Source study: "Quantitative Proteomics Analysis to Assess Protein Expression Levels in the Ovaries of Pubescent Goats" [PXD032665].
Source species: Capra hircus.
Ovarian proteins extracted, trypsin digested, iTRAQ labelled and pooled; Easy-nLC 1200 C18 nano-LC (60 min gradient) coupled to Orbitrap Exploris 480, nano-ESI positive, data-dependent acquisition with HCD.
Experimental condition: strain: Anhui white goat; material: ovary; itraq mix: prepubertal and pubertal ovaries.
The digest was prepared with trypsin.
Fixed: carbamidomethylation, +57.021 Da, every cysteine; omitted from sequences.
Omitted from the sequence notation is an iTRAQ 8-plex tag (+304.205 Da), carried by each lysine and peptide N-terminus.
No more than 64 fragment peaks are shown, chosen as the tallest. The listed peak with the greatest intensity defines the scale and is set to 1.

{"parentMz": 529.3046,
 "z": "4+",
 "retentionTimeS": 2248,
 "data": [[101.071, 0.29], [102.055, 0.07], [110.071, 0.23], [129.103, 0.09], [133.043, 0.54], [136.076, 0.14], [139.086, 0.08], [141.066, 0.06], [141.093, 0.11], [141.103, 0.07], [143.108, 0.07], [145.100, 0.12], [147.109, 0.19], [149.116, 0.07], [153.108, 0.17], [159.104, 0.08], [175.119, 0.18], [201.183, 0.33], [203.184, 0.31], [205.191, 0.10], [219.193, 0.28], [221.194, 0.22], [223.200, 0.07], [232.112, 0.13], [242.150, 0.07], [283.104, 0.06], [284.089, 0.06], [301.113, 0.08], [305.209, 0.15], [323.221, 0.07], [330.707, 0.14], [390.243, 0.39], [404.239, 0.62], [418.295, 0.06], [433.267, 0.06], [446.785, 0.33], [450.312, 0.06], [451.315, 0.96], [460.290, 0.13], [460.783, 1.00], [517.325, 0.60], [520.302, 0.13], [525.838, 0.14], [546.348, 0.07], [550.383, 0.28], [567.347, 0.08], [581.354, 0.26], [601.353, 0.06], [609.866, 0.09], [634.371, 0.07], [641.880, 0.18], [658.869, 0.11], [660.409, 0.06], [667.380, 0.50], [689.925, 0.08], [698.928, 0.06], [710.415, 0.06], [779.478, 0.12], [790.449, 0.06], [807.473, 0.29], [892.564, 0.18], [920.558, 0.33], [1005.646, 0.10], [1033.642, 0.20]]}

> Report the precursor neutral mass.
Subtract 1.00728 from the m/z and multiply the result by 4: 2113.189 Da.

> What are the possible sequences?
RAQFILQGDACVK - secure

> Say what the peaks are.
101.071 imm. Q, 133.043 imm. C(cam), 242.150 LQ internal, 301.113 QGD internal, 330.707 b3++, 404.239 b4++, 451.315 y1, 460.783 b5++, 517.325 b6++, 550.383 y2, 581.354 b7++, 601.353 b8-NH3++, 609.866 b8++, 658.869 b9-NH3++, 660.409 b3, 667.380 b9++, 710.415 y3, 779.478 a4, 790.449 b4-NH3, 807.473 b4, 892.564 a5, 920.558 b5, 1005.646 a6, 1033.642 b6

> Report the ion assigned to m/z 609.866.
m/z 609.866 = b8++; the first 8 residues (RAQFILQG), charge 2+.

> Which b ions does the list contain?
b3, b4, b5, b6, b7, b8 and b9.